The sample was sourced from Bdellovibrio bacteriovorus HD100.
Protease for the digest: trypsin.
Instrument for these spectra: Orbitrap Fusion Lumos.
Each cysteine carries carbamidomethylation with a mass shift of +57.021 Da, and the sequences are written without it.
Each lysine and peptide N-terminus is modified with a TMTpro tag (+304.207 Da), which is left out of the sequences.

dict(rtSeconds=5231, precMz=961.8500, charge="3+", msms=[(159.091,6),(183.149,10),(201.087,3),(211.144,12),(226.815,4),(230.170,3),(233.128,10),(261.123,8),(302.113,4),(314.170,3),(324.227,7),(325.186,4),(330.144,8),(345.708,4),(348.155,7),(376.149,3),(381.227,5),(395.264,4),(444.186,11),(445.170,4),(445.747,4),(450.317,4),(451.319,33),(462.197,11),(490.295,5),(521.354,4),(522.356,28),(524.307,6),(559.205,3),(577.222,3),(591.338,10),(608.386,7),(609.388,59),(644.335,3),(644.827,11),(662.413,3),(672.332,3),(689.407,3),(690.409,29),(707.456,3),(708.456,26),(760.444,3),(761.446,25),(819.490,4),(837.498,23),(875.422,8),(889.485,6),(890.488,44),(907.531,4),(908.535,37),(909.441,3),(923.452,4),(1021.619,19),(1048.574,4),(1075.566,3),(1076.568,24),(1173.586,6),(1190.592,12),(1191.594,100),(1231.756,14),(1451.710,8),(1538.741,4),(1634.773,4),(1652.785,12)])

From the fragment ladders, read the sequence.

Precursor (3+) at m/z 961.8500: neutral mass 2882.528 Da.

In the y series, reading runs from the C-terminus and begins at water plus a proton (19.018):
y1 451.319: +432.301 = K(+304.21)
y2 522.356: +71.037 = A
y3 609.388: +87.032 = S
y4 708.456: +99.068 = V
y5 837.498: +129.042 = E
y6 908.535: +71.037 = A
y7 1021.619: +113.084 = L/I
y9 1231.756: +210.137 = maybe L/I + P; order not shown
From the end of the y ladder to the whole peptide (MH+): 1651.78 = an unread stretch

Take a proton (1.007) as the start and read the b series from the N-terminus:
b2 490.295: +489.288 = maybe A + N, or G + Q, after taking off the terminal +304.21; order not shown
b3 591.338: +101.043 = T
b4 690.409: +99.071 = V
b5 761.446: +71.037 = A
b6 890.488: +129.042 = E
b7 1076.568: +186.080 = W
b8 1191.594: +115.026 = D
b10 1451.710: +260.116 = maybe L/I + M(+15.99), or P + Y; order not shown
b11 1538.741: +87.031 = S
b12 1652.785: +114.044 = N

Putting the steps together: [489.288]TVAEWD[260.116]SN[210.137]LAEVSAK. This is not a full sequence. L stands for leucine or isoleucine, which have the same mass.

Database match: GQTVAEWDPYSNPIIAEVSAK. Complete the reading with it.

[+304.2071]-GQ weighs 489.287, for the gap of 489.288.
PY weighs 260.116, for the gap of 260.116.
PI weighs 210.137, for the gap of 210.137.
Total: 2882.531 Da calculated, 2882.528 Da from the precursor.

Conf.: 99%
Peak assignments:
451.32 → y1
522.36 → y2
609.39 → y3
708.46 → y4
837.50 → y5
908.54 → y6
1021.62 → y7
1231.76 → y9
490.30 → b2
591.34 → b3
690.41 → b4
761.45 → b5
890.49 → b6
1076.57 → b7
1191.59 → b8
1451.71 → b10
1538.74 → b11
1652.79 → b12
819.49 → y5-H2O
1173.59 → b8-H2O
1634.77 → b12-H2O
662.41 → a4
1048.57 → a7
183.15 → int. PI-CO
201.09 → int. AE
211.14 → int. PI
233.13 → int. PY-CO
261.12 → int. PY
302.11 → int. WD
314.17 → int. IAE
324.23 → int. PII
325.19 → int. NPI
330.14 → int. PYS-H2O
348.16 → int. PYS
376.15 → int. DPY
395.26 → int. PIIA
462.20 → int. PYSN
524.31 → int. PIIAE
672.33 → int. PYSNPI
159.09 → immonium W